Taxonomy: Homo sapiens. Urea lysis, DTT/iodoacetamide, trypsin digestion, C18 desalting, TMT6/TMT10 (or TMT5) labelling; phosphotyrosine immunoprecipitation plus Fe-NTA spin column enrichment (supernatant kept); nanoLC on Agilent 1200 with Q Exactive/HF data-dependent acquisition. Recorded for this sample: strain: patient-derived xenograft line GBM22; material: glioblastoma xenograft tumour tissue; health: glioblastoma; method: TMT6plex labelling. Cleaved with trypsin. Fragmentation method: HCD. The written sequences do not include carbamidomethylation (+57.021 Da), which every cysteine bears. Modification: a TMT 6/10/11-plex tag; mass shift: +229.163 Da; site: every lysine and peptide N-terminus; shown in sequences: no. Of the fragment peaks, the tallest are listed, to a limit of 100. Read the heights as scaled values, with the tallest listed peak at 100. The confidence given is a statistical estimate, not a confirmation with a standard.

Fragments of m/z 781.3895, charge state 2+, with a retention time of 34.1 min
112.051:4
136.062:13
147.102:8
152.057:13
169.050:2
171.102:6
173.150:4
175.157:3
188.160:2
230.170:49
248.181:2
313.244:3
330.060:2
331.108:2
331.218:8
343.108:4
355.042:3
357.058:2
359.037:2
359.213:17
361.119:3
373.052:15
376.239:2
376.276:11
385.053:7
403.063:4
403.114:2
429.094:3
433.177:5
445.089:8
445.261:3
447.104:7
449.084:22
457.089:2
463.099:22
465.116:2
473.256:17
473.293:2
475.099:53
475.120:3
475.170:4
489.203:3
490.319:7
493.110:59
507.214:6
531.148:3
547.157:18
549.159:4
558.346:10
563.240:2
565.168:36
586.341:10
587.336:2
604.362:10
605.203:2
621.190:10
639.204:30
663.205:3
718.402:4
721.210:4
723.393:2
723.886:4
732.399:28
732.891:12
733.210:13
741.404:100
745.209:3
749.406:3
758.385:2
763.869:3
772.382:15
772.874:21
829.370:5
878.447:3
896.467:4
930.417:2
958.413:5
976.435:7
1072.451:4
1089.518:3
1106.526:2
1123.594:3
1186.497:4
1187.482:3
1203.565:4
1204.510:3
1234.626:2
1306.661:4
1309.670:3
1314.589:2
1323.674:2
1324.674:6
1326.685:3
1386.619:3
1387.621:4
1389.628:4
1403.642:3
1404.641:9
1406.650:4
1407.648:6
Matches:
  ENIY(ph)ENNK (0.99)
Elemental formula: C59[13C]8H107N14[15N]2O24P
Explained intensity: 28%
Bond coverage: 7 of 7
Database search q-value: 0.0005
Source protein: MICAL-like protein 2 (MICALL2, Q8IY33)
Species: Homo sapiens
Measured neutral mass: 1560.764 Da
Assignments: 376.276: y1, 490.319: y2, 604.362: y3, 976.435: y5, 1089.518: y6, 1203.565: y7, 359.213: b1, 473.256: b2, 586.341: b3, 829.370: b4, 958.413: b5, 1072.451: b6, 1186.497: b7, 473.293: y2-NH3, 587.336: y3-NH3, 331.218: a1, 445.261: a2, 558.346: a3, 930.417: a5, 732.399: p-H3PO4++, 772.382: p-H2O++, 772.874: p-NH3++, 230.170: tag ion